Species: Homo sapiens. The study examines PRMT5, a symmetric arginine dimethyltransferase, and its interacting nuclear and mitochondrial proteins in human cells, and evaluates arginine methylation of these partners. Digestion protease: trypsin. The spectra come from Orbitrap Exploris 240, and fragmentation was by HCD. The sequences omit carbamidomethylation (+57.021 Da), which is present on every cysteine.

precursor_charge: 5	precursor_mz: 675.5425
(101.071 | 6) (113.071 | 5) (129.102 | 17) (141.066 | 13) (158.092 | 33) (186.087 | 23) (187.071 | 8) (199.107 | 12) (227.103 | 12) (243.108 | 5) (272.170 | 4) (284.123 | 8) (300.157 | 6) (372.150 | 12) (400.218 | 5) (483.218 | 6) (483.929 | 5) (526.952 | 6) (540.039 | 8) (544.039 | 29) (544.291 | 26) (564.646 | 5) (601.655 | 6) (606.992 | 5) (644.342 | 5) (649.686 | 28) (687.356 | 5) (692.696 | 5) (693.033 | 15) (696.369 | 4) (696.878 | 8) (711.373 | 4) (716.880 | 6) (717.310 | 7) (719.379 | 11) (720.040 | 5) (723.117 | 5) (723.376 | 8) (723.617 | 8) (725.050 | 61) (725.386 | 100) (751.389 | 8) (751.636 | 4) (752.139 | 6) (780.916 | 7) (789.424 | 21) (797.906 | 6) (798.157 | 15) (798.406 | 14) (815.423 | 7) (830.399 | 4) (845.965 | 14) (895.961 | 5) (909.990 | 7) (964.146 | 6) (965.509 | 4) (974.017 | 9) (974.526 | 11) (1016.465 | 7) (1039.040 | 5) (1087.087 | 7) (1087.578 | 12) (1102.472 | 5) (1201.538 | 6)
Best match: NAGEIGEMKDGVPEGAQLQGPVHRNPTYRPR
Assignment confidence: very likely
Modifications: none
Formula: C143H229N47O46S
Mass error: +0.5 ppm
Cleavages seen: 14 of 30
Protein match: Isoform 2 of Y-box-binding protein 3 (YBX3, P16989-2)
Taxon: Homo sapiens
Neutral mass: 3372.676 Da
Order taken from the database: N1-A2, I5-K9, D10-G11, G15-A16, L18-Q19, P21-N25, P26-R29, P30-R31
What each peak is: imm Q at 101.07; a2 at 158.09; b2 at 186.09; int GE at 187.07; int PT at 199.11; int PE at 227.10; b3 at 243.11; y2 at 272.17; int PEG at 284.12; b4 at 372.15; int KDGV at 400.22; int PEGAQ at 483.22; y12+++ at 483.93; y15+++ at 606.99; y17+++ at 649.69; y18+++ at 692.70; y11++ at 696.88; y12-NH3++ at 716.88; y19+++ at 725.05; y12++ at 725.39; y13-NH3++ at 780.92; y6 at 789.42; y22+++ at 815.42; y14++ at 845.97; y15++ at 909.99; y17-NH3++ at 965.51; y17++ at 974.02; y17++ isotope at 974.53; y19++ at 1087.09; b11 at 1102.47; b12 at 1201.54